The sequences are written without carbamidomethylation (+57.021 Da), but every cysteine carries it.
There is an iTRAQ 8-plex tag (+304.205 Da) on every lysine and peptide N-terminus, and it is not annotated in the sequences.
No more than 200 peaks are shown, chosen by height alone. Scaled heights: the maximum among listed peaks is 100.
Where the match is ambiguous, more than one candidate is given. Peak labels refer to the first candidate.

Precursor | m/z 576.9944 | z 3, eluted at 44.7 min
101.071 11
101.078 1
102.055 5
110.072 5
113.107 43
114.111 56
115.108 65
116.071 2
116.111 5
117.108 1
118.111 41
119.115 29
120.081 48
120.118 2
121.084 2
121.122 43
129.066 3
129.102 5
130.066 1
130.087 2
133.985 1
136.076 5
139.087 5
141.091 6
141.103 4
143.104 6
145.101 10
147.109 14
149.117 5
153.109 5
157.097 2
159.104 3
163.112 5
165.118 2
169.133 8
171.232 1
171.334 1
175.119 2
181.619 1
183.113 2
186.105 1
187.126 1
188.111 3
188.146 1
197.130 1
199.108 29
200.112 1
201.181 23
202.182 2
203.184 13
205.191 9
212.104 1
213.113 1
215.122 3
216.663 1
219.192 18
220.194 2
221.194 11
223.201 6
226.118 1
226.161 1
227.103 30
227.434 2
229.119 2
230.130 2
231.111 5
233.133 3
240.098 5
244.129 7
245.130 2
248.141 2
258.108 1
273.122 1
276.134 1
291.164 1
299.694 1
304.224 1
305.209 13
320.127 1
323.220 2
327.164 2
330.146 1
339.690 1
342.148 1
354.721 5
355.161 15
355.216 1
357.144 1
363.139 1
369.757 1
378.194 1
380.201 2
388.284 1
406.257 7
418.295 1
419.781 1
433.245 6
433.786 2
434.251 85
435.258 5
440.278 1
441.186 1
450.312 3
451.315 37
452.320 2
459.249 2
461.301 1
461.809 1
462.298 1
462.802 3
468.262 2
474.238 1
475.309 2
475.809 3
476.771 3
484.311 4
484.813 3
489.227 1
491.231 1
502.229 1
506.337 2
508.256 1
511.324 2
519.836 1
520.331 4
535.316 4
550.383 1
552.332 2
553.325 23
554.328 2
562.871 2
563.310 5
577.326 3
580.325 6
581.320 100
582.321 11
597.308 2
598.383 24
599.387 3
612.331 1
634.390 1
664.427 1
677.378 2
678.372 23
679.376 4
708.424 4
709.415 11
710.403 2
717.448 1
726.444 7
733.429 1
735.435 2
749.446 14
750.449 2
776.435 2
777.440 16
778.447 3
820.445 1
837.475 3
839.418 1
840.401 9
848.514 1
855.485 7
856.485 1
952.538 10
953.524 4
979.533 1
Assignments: 451.315: y1, 226.161: y1++, 598.383: y2, 299.694: y2++, 726.444: y3, 855.485: y4, 952.538: y5, 476.771: y5++, 434.251: b1, 581.320: b2, 678.372: b3, 777.440: b4, 709.415: y3-NH3, 355.216: y3-NH3++, 837.475: y4-H2O, 468.262: y5-NH3++, 563.310: b2-H2O, 406.257: a1, 553.325: a2, 749.446: a4, 199.108: internal PE-CO, 227.103: internal PE, 240.098: internal EQ-H2O, 258.108: internal EQ, 276.134: internal QF, 355.161: internal PEQ, 502.229: internal PEQF, 101.071: immonium Q, 102.055: immonium E, 305.209: intact tag, 113.107: reporter, 114.111: reporter, 115.108: reporter, 116.111: reporter, 117.108: reporter, 118.111: reporter, 119.115: reporter, 120.118: reporter, 121.122: reporter, 200.112: internal PE-CO isotope, 435.258: b1 isotope, 452.320: y1 isotope, 554.328: a2 isotope, 582.321: b2 isotope, 599.387: y2 isotope, 679.376: b3 isotope, 750.449: a4 isotope, 778.447: b4 isotope, 856.485: y4 isotope
Putative peptide: EFPVPEQFK
Match confidence: near certain
PTMs: only the fixed ones | Calculated mass: 1727.9708 Da | Intensity explained: 67% | Precursor neutral mass: 1727.961 Da | Order not fixed by the main ion series: none

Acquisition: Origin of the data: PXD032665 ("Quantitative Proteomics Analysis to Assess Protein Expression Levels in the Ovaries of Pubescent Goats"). The biological source of the sample is Capra hircus. Conditions of this sample: strain: Anhui white goat; material: ovary; itraq mix: prepubertal and pubertal ovaries. Digestion protease: trypsin. What were the spectra measured on? Q Exactive HF.